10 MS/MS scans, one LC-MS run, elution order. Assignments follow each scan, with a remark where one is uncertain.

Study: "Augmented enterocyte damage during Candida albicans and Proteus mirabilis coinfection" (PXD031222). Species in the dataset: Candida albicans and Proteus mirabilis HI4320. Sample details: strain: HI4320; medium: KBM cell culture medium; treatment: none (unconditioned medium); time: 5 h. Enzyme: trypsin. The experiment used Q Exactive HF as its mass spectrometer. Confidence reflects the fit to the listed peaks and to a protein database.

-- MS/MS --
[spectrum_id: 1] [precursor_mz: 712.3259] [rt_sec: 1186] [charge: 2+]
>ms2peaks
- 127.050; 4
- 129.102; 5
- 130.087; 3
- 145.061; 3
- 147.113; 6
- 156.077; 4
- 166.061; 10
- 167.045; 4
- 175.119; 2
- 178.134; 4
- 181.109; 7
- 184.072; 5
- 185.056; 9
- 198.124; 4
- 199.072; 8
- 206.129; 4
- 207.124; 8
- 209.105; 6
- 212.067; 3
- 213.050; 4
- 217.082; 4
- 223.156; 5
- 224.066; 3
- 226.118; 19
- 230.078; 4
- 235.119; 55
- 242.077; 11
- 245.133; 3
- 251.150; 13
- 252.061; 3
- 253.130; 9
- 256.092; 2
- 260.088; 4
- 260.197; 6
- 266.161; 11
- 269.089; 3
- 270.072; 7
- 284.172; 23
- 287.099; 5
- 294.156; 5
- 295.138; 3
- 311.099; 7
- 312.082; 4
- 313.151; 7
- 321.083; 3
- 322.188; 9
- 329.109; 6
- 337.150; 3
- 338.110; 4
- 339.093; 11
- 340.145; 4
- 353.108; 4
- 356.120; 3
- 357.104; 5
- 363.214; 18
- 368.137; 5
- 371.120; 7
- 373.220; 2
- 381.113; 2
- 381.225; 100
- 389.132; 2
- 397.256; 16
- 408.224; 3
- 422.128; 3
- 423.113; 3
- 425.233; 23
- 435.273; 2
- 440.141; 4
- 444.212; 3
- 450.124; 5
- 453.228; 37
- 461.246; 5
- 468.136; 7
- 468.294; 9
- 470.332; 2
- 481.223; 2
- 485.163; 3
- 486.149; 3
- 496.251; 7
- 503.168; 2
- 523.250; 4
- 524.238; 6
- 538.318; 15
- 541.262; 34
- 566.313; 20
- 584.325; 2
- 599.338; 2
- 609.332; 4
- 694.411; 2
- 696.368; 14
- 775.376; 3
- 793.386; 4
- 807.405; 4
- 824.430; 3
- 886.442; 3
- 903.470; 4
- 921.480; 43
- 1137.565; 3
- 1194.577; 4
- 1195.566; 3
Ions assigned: y1 at 147.113 | y2 at 284.172 | y3 at 381.225 | y4 at 496.251 | y5 at 609.332 | y6 at 696.368 | y7 at 824.430 | y8 at 921.480 | y8++ at 461.246 | y10 at 1137.565 | y11 at 1194.577 | b2 at 230.078 | b3 at 287.099 | y1-H2O at 129.102 | y1-NH3 at 130.087 | y2-H2O at 266.161 | y3-H2O at 363.214 | y7-NH3 at 807.405 | y8-H2O at 903.470 | b2-H2O at 212.067 | b2-NH3 at 213.050 | b3-H2O at 269.089 | b3-NH3 at 270.072 | b4-H2O at 356.120 | b4-NH3 at 357.104 | b5-H2O at 485.163 | b5-NH3 at 486.149 | int N(deam)GS-H2O at 242.077 | int N(deam)GS at 260.088 | int PQS-H2O at 295.138 | int PQS at 313.151 | int N(deam)GSE at 389.132 | int QSLD at 444.212 | int PQSLD at 541.262
Candidates: {"NN(deam)GSEPQSLDPHK": "probable, 95%", "N(deam)NGSEPQSLDPHK": "outside chance, 5%"}
Formula: C58H90N18O24
Calculated mass: 1422.6375 Da
Precursor mass error: -0.2 ppm

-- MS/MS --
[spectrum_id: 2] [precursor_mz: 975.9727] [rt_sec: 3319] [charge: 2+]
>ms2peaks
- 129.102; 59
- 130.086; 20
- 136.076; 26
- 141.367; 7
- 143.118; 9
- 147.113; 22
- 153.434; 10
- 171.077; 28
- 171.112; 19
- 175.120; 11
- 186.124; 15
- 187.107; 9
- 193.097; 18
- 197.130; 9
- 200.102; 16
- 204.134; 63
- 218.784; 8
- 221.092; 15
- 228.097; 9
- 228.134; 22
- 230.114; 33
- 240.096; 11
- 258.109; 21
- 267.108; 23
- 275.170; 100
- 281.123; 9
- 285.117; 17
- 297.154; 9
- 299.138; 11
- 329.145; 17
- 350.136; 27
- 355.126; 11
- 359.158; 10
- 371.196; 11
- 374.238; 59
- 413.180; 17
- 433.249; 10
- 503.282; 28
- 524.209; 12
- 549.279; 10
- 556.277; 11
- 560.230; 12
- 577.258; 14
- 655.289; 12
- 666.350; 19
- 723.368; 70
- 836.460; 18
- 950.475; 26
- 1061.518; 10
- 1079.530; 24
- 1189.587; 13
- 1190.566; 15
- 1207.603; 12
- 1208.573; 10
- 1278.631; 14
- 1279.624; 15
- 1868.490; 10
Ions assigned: y1 at 147.113 | y2 at 204.134 | y3 at 275.170 | y4 at 374.238 | y5 at 503.282 | y6 at 666.350 | y7 at 723.368 | y8 at 836.460 | y10 at 1079.530 | y11 at 1207.603 | y12 at 1278.631 | b2 at 171.112 | b3 at 228.134 | y1-H2O at 129.102 | y1-NH3 at 130.086 | y2-H2O at 186.124 | y2-NH3 at 187.107 | y10-H2O at 1061.518 | y11-H2O at 1189.587 | y11-NH3 at 1190.566 | b4-H2O at 297.154 | a2 at 143.118 | int GY-CO at 193.097 | int AQ at 200.102 | int GY at 221.092 | int TQ at 230.114 | int QE-H2O at 240.096 | int QE at 258.109 | int QEA at 329.145 | int GYE at 350.136 | int TQE at 359.158 | Y immonium at 136.076 | y12 isotope at 1279.624
Candidates: {"IGGSTQEAQENIGYEVAGK": "secure, 99%"}
Formula: C82H131N23O32
Calculated mass: 1949.9330 Da
Precursor mass error: -1.1 ppm
Specificity: one end was not made by the enzyme

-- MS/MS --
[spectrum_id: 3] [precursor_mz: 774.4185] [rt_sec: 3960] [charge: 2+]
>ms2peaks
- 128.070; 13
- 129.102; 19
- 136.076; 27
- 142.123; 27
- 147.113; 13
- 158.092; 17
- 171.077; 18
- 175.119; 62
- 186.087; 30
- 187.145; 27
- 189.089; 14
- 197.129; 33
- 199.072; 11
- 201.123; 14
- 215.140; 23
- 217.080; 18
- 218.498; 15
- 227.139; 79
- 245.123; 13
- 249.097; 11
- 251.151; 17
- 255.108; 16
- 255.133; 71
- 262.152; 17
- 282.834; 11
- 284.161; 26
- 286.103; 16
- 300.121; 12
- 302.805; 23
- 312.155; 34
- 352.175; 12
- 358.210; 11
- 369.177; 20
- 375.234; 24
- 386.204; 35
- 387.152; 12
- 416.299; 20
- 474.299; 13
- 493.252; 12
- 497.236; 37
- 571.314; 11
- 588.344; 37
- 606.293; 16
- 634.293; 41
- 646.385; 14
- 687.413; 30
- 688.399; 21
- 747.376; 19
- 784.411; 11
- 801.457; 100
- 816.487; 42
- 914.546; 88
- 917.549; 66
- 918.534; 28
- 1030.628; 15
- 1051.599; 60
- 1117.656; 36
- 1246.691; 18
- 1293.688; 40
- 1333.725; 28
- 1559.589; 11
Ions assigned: y1 at 175.119 | y2 at 262.152 | y3 at 375.234 | y4 at 474.299 | y5 at 588.344 | y6 at 687.413 | y7 at 801.457 | y8 at 914.546 | y9 at 1051.599 | y12 at 1293.688 | b2 at 255.133 | b3 at 312.155 | b4 at 369.177 | b5 at 497.236 | b6 at 634.293 | b7 at 747.376 | y1-NH3 at 158.092 | y2-NH3 at 245.123 | y3-NH3 at 358.210 | y5-NH3 at 571.314 | a2 at 227.139 | a3 at 284.161 | int GQ at 186.087 | int LS at 201.123 | int HL at 251.151 | int QHLN at 493.252
Candidates: {"(+26)-VEGGQHLNVNVLSR": "probable, 90%"}
Calculated mass: 1546.8216 Da
Precursor mass error: +0.6 ppm

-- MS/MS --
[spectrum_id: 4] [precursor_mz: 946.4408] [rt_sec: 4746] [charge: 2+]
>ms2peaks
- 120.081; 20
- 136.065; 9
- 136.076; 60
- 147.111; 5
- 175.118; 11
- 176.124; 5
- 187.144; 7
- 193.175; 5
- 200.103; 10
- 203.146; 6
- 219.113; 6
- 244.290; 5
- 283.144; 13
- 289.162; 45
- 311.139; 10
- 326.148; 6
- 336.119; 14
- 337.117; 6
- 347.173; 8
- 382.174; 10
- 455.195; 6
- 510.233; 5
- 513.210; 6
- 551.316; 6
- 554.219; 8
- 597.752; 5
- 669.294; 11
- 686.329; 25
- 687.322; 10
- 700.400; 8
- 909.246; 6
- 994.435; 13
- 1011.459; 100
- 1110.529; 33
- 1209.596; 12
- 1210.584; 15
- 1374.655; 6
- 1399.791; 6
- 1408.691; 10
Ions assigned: y1 at 175.118 | y2 at 289.162 | y9 at 1011.459 | y10 at 1110.529 | y11 at 1209.596 | y13 at 1408.691 | b3 at 336.119 | b5 at 554.219 | y6-NH3 at 669.294 | y9-NH3 at 994.435 | int AQ at 200.103 | int FA at 219.113 | int YF-CO at 283.144 | int YF at 311.139 | int PNN at 326.148 | int FAQ at 347.173 | int YFA at 382.174 | int YFAQ at 510.233 | F immonium at 120.081 | Y immonium at 136.076
Candidates: {"GDYFAQVVPNNPGQDNR with an M+1 precursor": "secure, 99%"}
Formula: C81H119N25O28
Calculated mass: 1889.8656 Da

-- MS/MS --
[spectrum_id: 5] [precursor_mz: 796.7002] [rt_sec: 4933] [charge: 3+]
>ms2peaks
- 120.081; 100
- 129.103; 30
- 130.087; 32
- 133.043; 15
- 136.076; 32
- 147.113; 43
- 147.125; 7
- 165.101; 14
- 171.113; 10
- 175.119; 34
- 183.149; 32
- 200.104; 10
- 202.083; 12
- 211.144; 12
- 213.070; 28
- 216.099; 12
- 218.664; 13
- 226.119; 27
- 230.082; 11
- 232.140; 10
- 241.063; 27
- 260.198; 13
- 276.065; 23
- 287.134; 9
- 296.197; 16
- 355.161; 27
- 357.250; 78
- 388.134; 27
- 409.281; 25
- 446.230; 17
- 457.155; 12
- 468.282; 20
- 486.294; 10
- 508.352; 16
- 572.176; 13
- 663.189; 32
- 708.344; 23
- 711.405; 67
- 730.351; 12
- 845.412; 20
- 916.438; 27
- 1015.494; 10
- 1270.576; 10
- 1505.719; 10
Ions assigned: y1 at 147.113 | y2 at 260.198 | y3 at 357.250 | y4 at 486.294 | y6 at 711.405 | b2 at 241.063 | b3 at 388.134 | b5 at 663.189 | y1-H2O at 129.103 | y1-NH3 at 130.087 | y4-H2O at 468.282 | a2 at 213.070 | int VA at 171.113 | int PI-CO at 183.149 | int PI at 211.144 | int PQ at 226.119 | int C(cam)D at 276.065 | int PQE at 355.161 | F immonium at 120.081 | C(cam) immonium at 133.043
Candidates: {"C(pyrocam)PFC(cam)DVAHGRPNAPDPQEPIK": "uncertain, 40%"}

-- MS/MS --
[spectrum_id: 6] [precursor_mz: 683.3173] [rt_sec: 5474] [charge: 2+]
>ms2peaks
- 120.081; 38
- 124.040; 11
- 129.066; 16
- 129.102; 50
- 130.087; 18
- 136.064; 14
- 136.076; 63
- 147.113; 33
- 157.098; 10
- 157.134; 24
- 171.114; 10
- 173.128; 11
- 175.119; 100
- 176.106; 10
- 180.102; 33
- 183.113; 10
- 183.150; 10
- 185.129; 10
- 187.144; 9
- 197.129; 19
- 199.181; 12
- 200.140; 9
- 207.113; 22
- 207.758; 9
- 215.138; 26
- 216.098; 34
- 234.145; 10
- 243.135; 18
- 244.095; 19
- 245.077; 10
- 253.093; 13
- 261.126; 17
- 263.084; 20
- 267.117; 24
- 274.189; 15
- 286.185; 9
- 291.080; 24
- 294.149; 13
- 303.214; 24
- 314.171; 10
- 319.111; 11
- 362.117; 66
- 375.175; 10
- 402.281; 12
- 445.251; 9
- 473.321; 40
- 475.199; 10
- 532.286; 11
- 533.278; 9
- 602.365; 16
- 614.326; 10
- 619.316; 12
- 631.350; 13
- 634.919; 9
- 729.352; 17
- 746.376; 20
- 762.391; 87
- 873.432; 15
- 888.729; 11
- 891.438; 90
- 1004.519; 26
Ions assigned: y1 at 175.119 | y2 at 303.214 | y3 at 402.281 | y4 at 473.321 | y5 at 602.365 | y6 at 762.391 | y7 at 891.438 | y8 at 1004.519 | b2 at 291.080 | b3 at 362.117 | b4 at 475.199 | y2-NH3 at 286.185 | y7-H2O at 873.432 | a2 at 263.084 | int AL-CO at 157.134 | int AV at 171.114 | int AL at 185.129 | int LE-CO at 215.138 | int LE at 243.135 | int ALE at 314.171 | F immonium at 120.081
Candidates: {"C(pyrocam)FALEC(cam)EAVKR": "favoured, 75%"}

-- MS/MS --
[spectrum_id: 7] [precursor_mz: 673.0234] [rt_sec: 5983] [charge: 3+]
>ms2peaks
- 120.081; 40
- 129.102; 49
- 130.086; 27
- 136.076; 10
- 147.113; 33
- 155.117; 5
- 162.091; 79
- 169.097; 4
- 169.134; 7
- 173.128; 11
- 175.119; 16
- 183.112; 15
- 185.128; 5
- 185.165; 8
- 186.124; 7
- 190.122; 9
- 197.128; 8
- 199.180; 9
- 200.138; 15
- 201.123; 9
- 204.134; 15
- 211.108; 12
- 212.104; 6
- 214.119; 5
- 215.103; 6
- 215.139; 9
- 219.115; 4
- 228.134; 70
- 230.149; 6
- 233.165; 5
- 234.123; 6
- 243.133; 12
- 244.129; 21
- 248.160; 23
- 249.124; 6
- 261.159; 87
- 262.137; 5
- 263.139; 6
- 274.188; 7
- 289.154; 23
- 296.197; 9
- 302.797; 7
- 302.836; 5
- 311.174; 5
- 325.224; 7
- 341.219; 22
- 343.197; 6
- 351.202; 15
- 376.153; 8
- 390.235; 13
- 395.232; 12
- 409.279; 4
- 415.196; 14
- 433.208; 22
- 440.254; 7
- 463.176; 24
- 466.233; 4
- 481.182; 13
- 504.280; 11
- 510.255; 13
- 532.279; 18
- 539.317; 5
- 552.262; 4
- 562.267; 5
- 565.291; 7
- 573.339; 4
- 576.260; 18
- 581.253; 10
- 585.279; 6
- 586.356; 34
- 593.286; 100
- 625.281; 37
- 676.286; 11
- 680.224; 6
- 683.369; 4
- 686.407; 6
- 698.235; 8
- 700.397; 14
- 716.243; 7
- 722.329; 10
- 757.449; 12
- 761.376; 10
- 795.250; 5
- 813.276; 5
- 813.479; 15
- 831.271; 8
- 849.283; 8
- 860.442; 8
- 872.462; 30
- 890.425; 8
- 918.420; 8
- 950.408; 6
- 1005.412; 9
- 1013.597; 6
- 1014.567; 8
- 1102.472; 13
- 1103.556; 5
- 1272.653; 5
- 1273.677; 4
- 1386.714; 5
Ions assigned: y1 at 147.113 | y2 at 262.137 | y3 at 390.235 | y5 at 586.356 | y6 at 700.397 | y7 at 813.479 | y9 at 1013.597 | y13 at 1386.714 | b2 at 289.154 | b4 at 433.208 | b5 at 532.279 | y1-H2O at 129.102 | y1-NH3 at 130.086 | y2-H2O at 244.129 | y6-NH3 at 683.369 | b4-H2O at 415.196 | a2 at 261.159 | a5 at 504.280 | int PVK at 325.224 | int VKD at 343.197 | Y immonium at 136.076
Candidates: {"(+26)-VYSGVVNSGDTVLNPVKDK": "probable, 90%"}
Calculated mass: 2016.0528 Da
Precursor mass error: -2.2 ppm

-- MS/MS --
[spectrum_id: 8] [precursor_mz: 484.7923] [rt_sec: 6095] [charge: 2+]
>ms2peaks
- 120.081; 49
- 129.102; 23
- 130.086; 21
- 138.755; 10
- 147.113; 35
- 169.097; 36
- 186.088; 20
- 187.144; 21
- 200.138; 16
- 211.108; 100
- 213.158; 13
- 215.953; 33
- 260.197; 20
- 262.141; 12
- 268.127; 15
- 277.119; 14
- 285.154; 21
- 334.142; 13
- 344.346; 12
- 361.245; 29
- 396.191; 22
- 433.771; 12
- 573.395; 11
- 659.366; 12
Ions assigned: y1 at 147.113 | y2 at 260.197 | y3 at 361.245 | y5 at 573.395 | b2 at 211.108 | b3 at 268.127 | b4 at 396.191 | y1-H2O at 129.102 | y1-NH3 at 130.086 | int GQ at 186.088 | int VI at 213.158 | int GQV at 285.154
Candidates: {"LN(-nh3)GQVITIK": "favoured, 70%", "LNGQ(-nh3)VITIK": "outside chance, 5%"}

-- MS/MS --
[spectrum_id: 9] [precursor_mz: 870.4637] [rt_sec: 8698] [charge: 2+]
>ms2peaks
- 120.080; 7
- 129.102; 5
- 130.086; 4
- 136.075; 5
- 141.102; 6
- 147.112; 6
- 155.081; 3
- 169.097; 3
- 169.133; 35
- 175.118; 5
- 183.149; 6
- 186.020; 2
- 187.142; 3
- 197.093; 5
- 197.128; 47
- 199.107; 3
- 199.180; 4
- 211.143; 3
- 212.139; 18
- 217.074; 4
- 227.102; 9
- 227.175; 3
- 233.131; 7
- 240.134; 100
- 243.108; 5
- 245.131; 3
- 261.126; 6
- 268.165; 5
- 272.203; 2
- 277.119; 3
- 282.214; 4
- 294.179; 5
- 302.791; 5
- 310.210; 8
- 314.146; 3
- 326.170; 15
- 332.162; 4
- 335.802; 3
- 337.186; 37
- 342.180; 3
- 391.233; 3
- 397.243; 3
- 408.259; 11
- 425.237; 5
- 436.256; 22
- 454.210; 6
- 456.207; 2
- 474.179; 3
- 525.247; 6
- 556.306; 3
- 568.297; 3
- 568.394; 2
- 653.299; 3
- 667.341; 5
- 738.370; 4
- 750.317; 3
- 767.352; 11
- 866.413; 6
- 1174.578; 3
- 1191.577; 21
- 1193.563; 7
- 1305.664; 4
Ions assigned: y1 at 147.112 | y2 at 294.179 | y3 at 454.210 | y4 at 525.247 | y5 at 653.299 | y6 at 767.352 | y7 at 866.413 | y10 at 1191.577 | b2 at 240.134 | b3 at 337.186 | b4 at 436.256 | y1-H2O at 129.102 | y1-NH3 at 130.086 | y6-NH3 at 750.317 | a2 at 212.139 | a4 at 408.259 | int PV-CO at 169.133 | int IP-CO at 183.149 | int PV at 197.128 | int PE-CO at 199.107 | int IP at 211.143 | int PE at 227.102 | int NQ at 243.108 | int PVI at 310.210 | int NQA at 314.146 | int PEV at 326.170 | int PEVV at 425.237 | int PEVVNQ at 667.341 | F immonium at 120.080
Candidates: {"(+26)-VNPVIPEVVNQAC(cam)FK": "probable, 90%"}
Calculated mass: 1738.9076 Da
Precursor mass error: +3.0 ppm

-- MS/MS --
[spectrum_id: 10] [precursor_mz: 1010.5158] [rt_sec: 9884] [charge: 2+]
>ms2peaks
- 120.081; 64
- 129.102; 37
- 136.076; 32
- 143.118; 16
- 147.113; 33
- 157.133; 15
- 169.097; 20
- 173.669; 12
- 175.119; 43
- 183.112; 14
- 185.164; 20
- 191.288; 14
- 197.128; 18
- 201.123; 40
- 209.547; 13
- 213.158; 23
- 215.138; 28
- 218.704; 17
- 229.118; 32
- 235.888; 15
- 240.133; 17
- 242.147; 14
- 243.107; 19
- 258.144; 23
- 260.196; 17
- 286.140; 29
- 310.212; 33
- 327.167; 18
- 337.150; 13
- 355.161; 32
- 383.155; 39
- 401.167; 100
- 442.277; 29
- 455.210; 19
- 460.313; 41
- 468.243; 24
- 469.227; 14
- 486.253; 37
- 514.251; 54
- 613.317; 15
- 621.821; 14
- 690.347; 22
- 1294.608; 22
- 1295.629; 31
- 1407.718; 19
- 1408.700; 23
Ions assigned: y1 at 147.113 | y2 at 260.196 | y4 at 460.313 | y14 at 1407.718 | b3 at 286.140 | b4 at 401.167 | b5 at 514.251 | b6 at 613.317 | y1-H2O at 129.102 | b4-H2O at 383.155 | a3 at 258.144 | a5 at 486.253
Candidates: {"N(deam)GLDLVLSGDTGSC(cam)AVSLLK": "probable, 90%"}
Formula: C85H146N22O32S
Calculated mass: 2019.0194 Da
Precursor mass error: -1.2 ppm